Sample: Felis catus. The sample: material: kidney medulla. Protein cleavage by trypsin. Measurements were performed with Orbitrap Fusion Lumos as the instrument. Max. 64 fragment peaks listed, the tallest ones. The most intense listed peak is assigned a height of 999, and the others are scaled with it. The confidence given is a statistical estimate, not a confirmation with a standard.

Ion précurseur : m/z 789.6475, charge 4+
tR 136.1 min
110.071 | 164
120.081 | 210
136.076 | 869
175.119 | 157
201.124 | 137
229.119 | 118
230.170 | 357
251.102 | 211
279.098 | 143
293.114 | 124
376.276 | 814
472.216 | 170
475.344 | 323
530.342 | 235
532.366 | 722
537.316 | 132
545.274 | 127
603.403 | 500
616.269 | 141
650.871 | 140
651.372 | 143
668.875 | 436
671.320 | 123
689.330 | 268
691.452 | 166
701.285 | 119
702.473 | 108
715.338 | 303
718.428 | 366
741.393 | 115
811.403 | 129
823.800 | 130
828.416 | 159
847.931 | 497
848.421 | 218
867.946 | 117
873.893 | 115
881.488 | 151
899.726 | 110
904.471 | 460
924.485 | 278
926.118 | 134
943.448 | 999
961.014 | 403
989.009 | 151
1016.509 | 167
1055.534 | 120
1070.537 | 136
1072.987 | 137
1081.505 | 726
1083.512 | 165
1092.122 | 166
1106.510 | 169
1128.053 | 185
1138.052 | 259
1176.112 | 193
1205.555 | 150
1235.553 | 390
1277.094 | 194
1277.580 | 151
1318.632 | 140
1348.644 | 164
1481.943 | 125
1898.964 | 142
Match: RAEDGSVIDYELIDQDARDLYDAGVK[TMT6plex] [almost certain, 99%]
Molecular formula: C133[13C]4H216N35[15N]O49 | Error: -0.4 ppm | Share of listed intensity explained: 66% | Bonds covered: 17 of 25 | Neutral mass: 3154.561 Da
What each peak is:
| m/z | ion |
|---|---|
| 943.448 | b9 |
| 136.076 | Y immonium |
| 376.276 | y1 |
| 1081.505 | b19^2 |
| 532.366 | y3 |
| 603.403 | y4 |
| 847.931 | y13^2 |
| 904.471 | y14^2 |
| 668.875 | y10^2 |
| 961.014 | y15^2 |
| 1235.553 | b11 |
| 718.428 | y5 |
| 230.170 | cleaved tag |
| 475.344 | y2 |
| 715.338 | b7 |
| 1138.052 | b20^2 |
| 251.102 | int DY-CO |
| 1277.094 | b22^2 |
| 472.216 | b4 |
| 1106.510 | b10 |
| 1348.644 | b12 |
| 828.416 | b8 |
| 881.488 | y6 |
| 279.098 | int DY |
| 616.269 | b6 |
| 201.124 | int ID-CO |
| 1072.987 | b19-NH3^2 |
| 293.114 | int YE |
| 229.119 | int ID |